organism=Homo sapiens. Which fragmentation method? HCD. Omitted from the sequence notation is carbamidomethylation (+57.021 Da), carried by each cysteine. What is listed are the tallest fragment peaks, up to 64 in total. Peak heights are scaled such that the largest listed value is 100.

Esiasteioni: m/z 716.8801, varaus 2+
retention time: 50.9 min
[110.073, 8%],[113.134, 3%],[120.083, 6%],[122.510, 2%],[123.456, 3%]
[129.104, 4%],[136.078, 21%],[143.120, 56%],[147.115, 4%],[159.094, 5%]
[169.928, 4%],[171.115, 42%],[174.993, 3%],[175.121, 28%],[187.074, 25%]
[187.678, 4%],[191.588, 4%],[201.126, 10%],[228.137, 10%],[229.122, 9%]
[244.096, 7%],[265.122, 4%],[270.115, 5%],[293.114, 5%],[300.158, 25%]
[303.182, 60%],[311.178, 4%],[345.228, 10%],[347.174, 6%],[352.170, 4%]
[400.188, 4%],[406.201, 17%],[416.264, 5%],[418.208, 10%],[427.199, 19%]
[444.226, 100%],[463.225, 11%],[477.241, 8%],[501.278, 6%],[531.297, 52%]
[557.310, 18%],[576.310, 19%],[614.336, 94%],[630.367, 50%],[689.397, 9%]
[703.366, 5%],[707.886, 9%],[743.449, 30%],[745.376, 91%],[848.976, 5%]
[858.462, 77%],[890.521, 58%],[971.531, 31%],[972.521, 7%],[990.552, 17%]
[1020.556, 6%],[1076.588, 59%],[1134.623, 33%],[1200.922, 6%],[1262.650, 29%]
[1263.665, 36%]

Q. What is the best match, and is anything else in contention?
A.
1. GIGEGEFLVLDQR | 99%

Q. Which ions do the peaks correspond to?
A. 120.083 is F immonium, 143.120 is a2, 171.115 is b2, 175.121 is y1, 228.137 is b3, 244.096 is internal GEG, 300.158 is internal IGE, 303.182 is y2, 418.208 is y3, 501.278 is y8-H2O++, 531.297 is y4, 630.367 is y5, 707.886 is prec-H2O++, 743.449 is y6, 890.521 is y7, 1076.588 is y9, 1262.650 is y11, 1263.665 is y11 isotope